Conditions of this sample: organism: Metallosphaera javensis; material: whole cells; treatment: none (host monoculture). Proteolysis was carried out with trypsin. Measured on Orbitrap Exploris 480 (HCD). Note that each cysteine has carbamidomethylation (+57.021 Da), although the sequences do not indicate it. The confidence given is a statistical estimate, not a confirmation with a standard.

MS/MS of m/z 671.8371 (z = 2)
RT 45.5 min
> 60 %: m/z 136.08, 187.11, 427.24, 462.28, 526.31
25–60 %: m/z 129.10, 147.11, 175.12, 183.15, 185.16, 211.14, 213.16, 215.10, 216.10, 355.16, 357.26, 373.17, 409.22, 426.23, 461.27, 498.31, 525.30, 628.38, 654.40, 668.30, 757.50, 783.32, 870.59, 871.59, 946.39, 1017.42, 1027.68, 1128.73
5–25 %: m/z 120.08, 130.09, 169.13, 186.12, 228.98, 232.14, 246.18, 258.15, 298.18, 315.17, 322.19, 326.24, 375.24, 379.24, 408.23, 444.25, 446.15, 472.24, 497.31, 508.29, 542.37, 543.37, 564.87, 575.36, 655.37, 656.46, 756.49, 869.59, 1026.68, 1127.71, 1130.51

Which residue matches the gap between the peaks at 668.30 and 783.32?
The residue mass of aspartate (D) is 115.03, which matches the gap of 115.02.

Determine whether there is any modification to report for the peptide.
None to report.

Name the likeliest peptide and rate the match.
IVLAYDGSDYAR
Confidence: 0.99

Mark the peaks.
imm. Y = 136.08; y(1) = 175.12; a(2) = 185.16; b(2) = 213.16; b(3) = 326.24; y(3) = 409.22; y(6) = 668.30; y(7) = 783.32; y(8) = 946.39; y(9) = 1017.42; y(10) = 1130.51